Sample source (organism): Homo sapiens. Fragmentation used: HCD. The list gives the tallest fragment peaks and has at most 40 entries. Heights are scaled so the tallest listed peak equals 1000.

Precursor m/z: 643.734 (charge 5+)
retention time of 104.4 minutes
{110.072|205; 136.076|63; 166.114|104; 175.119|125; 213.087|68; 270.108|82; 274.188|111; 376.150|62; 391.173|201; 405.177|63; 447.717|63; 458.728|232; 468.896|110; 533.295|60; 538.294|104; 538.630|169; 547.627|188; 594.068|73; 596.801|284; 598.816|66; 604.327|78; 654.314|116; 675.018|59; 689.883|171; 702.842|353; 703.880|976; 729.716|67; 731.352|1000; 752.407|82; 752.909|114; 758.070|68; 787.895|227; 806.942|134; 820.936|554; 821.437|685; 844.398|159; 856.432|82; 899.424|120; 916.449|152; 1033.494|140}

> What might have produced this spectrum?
{"FREPNAEVPRPIPHIGPDYIPTEEERR": 0.99}

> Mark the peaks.
y1 +R 175.119, y2++ +R 166.114, y7 916.449, y7++ 458.728, y9++ +YI 596.801, y10++ +D 654.314, y11++ +P 702.842, y11+++ 468.896, y12++ +G 731.352, y13++ +I 787.895, y14++ +H 856.432, y19+++ 758.070, b7 844.398, b10++ +VPR 598.816, b12++ +PI 703.880, b13++ +P 752.407, b14++ +H 820.936, b14+++ 547.627, b16+++ +IG 604.327, b18+++ +PD 675.018, y7-NH3 899.424, internal PD 213.087, internal GPD 270.108, internal PDY 376.150, immonium H 110.072, immonium Y 136.076, b13++ M+1 752.909, b14++ M+1 821.437

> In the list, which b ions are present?
b7, b10, b12, b13, b14, b16 and b18.

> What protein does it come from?
OCIA domain-containing protein 1 (OCIAD1, Q9NX40), residues 7 to 33.

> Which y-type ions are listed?
y1, y2, y7, y9, y10, y11, y12, y13, y14 and y19.

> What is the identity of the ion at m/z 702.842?
m/z 702.842 is y11++: the last 11 residues (PDYIPTEEERR), charge 2+.